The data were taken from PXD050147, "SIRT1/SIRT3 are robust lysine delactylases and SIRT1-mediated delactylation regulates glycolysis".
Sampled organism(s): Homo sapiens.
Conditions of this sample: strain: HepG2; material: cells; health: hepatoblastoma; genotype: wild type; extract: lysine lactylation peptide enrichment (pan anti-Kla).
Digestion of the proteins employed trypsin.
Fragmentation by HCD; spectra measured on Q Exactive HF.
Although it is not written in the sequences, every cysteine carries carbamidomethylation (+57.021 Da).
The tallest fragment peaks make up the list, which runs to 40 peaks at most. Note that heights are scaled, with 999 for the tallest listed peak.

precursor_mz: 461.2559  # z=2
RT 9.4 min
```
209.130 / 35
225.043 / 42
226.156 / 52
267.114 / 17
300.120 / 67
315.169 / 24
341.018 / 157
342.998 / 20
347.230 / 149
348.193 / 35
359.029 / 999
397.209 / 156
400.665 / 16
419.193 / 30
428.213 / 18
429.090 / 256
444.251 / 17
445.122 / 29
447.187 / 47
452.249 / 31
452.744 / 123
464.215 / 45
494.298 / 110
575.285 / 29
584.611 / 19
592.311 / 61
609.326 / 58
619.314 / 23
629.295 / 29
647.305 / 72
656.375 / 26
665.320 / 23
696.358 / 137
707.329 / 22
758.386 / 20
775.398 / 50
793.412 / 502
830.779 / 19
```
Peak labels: b2-17 (209.130); b2 (226.156); int(PSD) (300.120); y2 (347.230); int(FK[+72.0211]) (348.193); y6^2+ (397.209); b4 (428.213); int(PSDF) (447.187); precursor-18^2+ (452.249); precursor-17^2+ (452.744); y3 (494.298); b5 (575.285); y4 (609.326); int(PSDFK[+72.0211]) (647.305); y5 (696.358); b6 (775.398); y6 (793.412)
Peptide call: KPSDFK[+72.0211]K (medium) / KPSDFKK[+72.0211] (very low)
The peaks do not settle the modification site.
Observed mass: 920.497 Da